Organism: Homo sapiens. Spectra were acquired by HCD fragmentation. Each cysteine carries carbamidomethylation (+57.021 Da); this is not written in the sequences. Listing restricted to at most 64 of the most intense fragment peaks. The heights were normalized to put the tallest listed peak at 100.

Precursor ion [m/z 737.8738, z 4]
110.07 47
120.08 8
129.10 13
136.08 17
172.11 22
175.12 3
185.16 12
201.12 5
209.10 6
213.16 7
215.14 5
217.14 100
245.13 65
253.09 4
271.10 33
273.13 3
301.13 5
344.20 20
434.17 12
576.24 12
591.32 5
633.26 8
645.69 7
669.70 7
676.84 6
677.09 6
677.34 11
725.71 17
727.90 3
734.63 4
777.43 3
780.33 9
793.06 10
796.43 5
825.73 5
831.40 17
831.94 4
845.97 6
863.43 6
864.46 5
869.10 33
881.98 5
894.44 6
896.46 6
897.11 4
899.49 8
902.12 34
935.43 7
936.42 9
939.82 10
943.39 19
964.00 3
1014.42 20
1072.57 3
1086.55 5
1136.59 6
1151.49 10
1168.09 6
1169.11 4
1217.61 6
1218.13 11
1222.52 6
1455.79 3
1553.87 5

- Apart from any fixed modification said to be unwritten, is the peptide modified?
  Modifications to report: none.

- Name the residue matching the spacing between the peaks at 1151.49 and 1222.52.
  Here the gap is 71.03, a match for alanine (A) with its residue mass of 71.04.

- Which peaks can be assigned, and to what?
    271.10 y(2)
  434.17 y(3)
  633.26 y(5)
  780.33 y(6)
  943.39 y(7)
  1014.42 y(8)
  1151.49 y(9)
  576.24 y(9)(2+)
  1222.52 y(10)
  725.71 y(19)(3+)
  793.06 y(21)(3+)
  831.40 y(22)(3+)
  869.10 y(23)(3+)
  902.12 y(24)(3+)
  676.84 y(24)(4+)
  939.82 y(25)(3+)
  245.13 b(2)
  344.20 b(3)
  899.49 b(17)(2+)
  645.69 b(18)(3+)
  796.43 b(22)(3+)
  253.09 y(2)-18
  217.14 a(2)
  185.16 int LV-28
  209.10 int AH
  213.16 int LV
  215.14 int IT
  273.13 int YH-28
  301.13 int YH
  110.07 imm. H
  120.08 imm. F
  136.08 imm. Y
  677.09 y(24)(4+) 13C
  677.34 y(24)(4+) 13C2

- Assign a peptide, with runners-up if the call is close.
  MLVLDSDKRITAAQALAHAYFAQYHD, probability 0.99